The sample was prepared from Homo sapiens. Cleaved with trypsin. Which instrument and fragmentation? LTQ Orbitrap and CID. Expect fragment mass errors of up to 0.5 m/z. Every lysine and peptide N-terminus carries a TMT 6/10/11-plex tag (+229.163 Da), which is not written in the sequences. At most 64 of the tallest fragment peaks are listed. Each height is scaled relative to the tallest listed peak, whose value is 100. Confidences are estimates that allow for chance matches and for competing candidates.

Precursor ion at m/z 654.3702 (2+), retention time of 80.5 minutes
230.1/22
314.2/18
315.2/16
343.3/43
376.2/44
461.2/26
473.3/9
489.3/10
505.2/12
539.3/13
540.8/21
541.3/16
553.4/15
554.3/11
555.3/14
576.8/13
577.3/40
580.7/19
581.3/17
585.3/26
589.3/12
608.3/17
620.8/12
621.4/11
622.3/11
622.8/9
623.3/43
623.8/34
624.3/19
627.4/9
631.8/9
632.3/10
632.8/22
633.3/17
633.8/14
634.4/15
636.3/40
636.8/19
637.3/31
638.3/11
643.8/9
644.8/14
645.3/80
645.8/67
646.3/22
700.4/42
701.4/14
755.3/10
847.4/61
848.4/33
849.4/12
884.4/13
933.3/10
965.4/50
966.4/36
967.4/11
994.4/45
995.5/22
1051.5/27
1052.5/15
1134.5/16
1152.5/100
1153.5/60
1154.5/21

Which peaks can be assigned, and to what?
314.2 = y3, 461.2 = y4, 608.3 = y5, 755.3 = y6, 965.4 = y8, 343.3 = b1, 553.4 = b3, 700.4 = b4, 847.4 = b5, 994.4 = b6, 1051.5 = b7, 1152.5 = b8, 1134.5 = b8-H2O, 645.3 = parent-H2O^2, 701.4 = b4+i, 848.4 = b5+i, 966.4 = y8+i, 995.5 = b6+i, 1052.5 = b7+i, 1153.5 = b8+i

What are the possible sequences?
LPIFFFGTH
Reliability: 0.99

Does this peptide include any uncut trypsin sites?
None.

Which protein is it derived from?
PC4 and SFRS1-interacting protein (PSIP1, O75475), residues 40 to 48.

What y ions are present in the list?
y3, y4, y5, y6 and y8.